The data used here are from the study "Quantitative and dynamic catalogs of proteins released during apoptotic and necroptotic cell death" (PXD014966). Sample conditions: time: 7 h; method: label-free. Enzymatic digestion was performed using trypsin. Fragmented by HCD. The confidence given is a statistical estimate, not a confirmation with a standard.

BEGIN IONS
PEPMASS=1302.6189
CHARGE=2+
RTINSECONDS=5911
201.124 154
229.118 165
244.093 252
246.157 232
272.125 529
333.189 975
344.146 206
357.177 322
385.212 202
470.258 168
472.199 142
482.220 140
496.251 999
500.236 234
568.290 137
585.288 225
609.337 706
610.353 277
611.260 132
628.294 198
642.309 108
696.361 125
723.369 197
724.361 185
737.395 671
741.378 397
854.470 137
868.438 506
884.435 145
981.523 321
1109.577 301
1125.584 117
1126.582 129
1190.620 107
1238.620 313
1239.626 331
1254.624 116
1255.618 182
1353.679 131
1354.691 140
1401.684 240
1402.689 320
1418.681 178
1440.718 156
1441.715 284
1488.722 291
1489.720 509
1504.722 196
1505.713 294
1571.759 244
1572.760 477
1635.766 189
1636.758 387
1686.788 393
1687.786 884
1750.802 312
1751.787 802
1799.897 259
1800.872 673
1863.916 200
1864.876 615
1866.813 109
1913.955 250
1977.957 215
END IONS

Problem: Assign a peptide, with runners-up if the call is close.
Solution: GVDLDQLLDM(ox)SYEQLMQLYSAR
How sure: 99%

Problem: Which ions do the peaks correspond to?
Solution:
m/z 201.124: int DL-CO
m/z 229.118: int DL
m/z 244.093: int DQ
m/z 246.157: y2
m/z 272.125: b3
m/z 333.189: y3
m/z 344.146: int DLD
m/z 357.177: int LDQ
m/z 385.212: b4
m/z 470.258: int LDQL
m/z 482.220: b5-H2O
m/z 496.251: y4
m/z 500.236: b5
m/z 609.337: y5
m/z 628.294: b6
m/z 723.369: b7-H2O
m/z 724.361: b7-NH3
m/z 737.395: y6
m/z 741.378: b7
m/z 854.470: b8
m/z 868.438: y7
m/z 981.523: y8
m/z 1109.577: y9
m/z 1238.620: y10
m/z 1239.626: y10 iso1
m/z 1401.684: y11
m/z 1402.689: y11 iso1
m/z 1488.722: y12
m/z 1489.720: y12 iso1
m/z 1571.759: y13-CH4SO
m/z 1635.766: y13
m/z 1686.788: y14-CH4SO

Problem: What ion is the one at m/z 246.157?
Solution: The annotation at m/z 246.157 is y2, which stands for the last 2 residues (AR), charge 1+.

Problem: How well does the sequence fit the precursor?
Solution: The m/z should be 1302.6196 in theory, so the error is -0.6 ppm.

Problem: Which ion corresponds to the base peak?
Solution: The peak at m/z 496.251 is y4: the last 4 residues (YSAR), charge 1+.